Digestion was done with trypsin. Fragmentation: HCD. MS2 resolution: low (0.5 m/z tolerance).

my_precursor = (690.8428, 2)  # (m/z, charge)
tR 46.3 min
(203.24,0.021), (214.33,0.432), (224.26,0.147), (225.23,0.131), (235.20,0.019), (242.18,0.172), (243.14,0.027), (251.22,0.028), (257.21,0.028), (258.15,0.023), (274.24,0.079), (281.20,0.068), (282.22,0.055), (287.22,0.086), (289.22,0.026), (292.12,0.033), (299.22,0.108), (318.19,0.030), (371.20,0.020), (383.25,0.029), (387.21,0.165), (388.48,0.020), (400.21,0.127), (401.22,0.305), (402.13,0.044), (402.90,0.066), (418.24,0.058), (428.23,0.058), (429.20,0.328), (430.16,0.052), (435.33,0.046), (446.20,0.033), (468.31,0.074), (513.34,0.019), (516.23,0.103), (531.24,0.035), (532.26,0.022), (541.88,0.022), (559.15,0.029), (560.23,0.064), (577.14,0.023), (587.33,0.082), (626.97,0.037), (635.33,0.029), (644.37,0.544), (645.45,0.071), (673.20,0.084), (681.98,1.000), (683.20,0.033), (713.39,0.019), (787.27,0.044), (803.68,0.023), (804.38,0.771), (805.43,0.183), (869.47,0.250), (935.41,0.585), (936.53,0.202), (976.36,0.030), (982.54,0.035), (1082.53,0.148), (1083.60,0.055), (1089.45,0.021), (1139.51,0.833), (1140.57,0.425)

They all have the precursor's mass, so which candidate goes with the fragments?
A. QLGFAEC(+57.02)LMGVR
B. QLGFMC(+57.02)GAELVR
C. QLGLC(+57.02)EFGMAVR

Option B, QLGFMC(+57.02)GAELVR. Matched b and y fragment ions: 10 for A, 17 for B and 7 for C.

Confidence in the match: 99%
Fragment assignments:
prec-H2O 2+	681.98
y10	1139.51
y7	804.38
y8	935.41
y6	644.37
a2	214.33
y10 isotope	1140.57
b4-NH3	429.20
y8 isotope	936.53
y7 isotope	805.43
b2	242.18
y3	387.21
y9	1082.53
b2-H2O	224.26
b3	299.22
y4	516.23
y5	587.33
y2	274.24
y8 2+	468.31
y6 isotope	645.45
b3-H2O	281.20
b5-NH3	560.23
a4	418.24
b4-H2O	428.23
y9 isotope	1083.60
b4-NH3 isotope	430.16
y7-NH3	787.27
y11 2+	626.97
b4	446.20
b9-H2O	976.36
y2-NH3	257.21
b5	577.14
y9 2+	541.88
b10-H2O	1089.45